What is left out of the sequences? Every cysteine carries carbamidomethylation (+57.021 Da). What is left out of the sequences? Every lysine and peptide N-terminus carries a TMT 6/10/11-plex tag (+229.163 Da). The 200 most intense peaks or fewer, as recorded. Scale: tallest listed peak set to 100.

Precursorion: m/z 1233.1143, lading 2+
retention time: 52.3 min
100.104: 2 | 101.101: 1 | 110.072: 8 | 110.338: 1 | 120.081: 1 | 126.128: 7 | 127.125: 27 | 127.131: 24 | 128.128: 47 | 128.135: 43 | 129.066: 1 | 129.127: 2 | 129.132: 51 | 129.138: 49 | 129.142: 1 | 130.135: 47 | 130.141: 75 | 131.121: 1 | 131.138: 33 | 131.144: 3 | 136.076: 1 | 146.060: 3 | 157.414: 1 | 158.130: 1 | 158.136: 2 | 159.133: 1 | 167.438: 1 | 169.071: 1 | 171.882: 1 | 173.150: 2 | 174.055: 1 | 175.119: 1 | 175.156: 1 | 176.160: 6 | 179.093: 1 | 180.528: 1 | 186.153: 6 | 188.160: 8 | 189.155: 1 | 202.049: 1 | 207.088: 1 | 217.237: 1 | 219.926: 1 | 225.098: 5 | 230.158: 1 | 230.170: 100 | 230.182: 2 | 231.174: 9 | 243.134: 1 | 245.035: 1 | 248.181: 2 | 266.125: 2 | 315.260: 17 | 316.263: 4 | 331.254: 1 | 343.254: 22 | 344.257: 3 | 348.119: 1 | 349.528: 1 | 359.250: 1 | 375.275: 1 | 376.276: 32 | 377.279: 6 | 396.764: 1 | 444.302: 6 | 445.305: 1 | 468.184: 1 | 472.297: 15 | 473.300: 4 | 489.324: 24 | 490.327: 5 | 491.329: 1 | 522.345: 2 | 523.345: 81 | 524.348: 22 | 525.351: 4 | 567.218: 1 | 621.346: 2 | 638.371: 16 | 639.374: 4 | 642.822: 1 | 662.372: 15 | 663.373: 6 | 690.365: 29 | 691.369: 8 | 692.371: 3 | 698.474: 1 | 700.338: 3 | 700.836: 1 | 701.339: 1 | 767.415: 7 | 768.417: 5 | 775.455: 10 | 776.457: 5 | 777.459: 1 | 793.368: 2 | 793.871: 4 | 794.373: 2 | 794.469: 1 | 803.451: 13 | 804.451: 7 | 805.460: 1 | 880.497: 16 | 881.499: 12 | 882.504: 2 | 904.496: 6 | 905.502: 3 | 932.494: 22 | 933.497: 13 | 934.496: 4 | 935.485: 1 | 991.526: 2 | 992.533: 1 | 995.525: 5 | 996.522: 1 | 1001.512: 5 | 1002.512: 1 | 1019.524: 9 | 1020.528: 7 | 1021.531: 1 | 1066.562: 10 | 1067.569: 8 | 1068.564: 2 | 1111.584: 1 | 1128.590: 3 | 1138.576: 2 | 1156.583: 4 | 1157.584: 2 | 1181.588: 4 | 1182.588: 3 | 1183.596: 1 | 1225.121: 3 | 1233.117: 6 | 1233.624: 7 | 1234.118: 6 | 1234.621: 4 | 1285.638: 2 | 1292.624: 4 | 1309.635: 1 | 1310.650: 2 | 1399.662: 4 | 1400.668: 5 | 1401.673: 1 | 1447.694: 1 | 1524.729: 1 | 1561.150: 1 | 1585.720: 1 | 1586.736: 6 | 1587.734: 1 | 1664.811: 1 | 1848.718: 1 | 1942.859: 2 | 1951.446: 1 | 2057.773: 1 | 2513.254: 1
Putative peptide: IEW(diox)LESHQDADIEDFK
Estimated confidence: 0.90
Theoretical neutral mass: 2464.2164 Da
Mass error: -0.9 ppm
Matched intensity: 90%
Bonds covered: 15 of 15
Taxon: Mus musculus
Observed mass: 2464.214 Da
Annotation:
ion	m/z
imm(H)	110.072
imm(F)	120.081
reporter	126.128
reporter	127.125
reporter	127.131
reporter	128.128
reporter	128.135
reporter	129.127
reporter	129.132
reporter	129.138
reporter	129.142
reporter	130.135
reporter	130.141
reporter	131.138
reporter	131.144
internal SH-H2O	207.088
internal SH	225.098
tag ion	230.170
tag ion+i	231.174
internal LE	243.134
internal HQ	266.125
a1	315.260
a1+i	316.263
b1	343.254
b1+i	344.257
internal EW(diox)	348.119
y1-NH3	359.250
y1	376.276
y1+i	377.279
a2	444.302
a2+i	445.305
internal SHQD	468.184
b2	472.297
b2+i	473.300
y2	523.345
y2+i	524.348
y2+2i	525.351
y3-NH3	621.346
y3	638.371
y3+i	639.374
b8²⁺	642.822
a3	662.372
a3+i	663.373
b3	690.365
b3+i	691.369
b3+2i	692.371
b9²⁺	700.338
b9²⁺+i	700.836
b9²⁺+2i	701.339
y4	767.415
y4+i	768.417
a4	775.455
a4+i	776.457
a4+2i	777.459
b11²⁺	793.368
b4	803.451
b4+i	804.451
b4+2i	805.460
y5	880.497
y5+i	881.499
y5+2i	882.504
a5	904.496
a5+i	905.502
b5	932.494
b5+i	933.497
b5+2i	934.496
a6	991.526
a6+i	992.533
y6	995.525
y6+i	996.522
b6-H2O	1001.512
b6-H2O+i	1002.512
b6	1019.524
b6+i	1020.528
b6+2i	1021.531
y7	1066.562
y7+i	1067.569
y7+2i	1068.564
a7	1128.590
b7-H2O	1138.576
b7	1156.583
b7+i	1157.584
y8	1181.588
y8+i	1182.588
y8+2i	1183.596
precursor²⁺	1233.117
precursor²⁺+i	1233.624
precursor²⁺+2i	1234.118
precursor²⁺+3i	1234.621
y9-NH3	1292.624
y9	1309.635
y9+i	1310.650
b9	1399.662
b9+i	1400.668
b9+2i	1401.673
b11	1585.720

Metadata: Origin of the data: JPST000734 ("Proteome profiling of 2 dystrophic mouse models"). Taxon: Mus musculus. Experimental condition: strain: C57BL/6 background; material: tibialis anterior muscle; health: mixed: healthy and Duchenne muscular dystrophy models; time: 16 weeks of age; multiplexed genotypes: wild type, mdx, mdx52 (3 mice each); fraction: IEF fraction 19. Protease: trypsin. The instrument in this experiment was Q Exactive; ions were fragmented by HCD.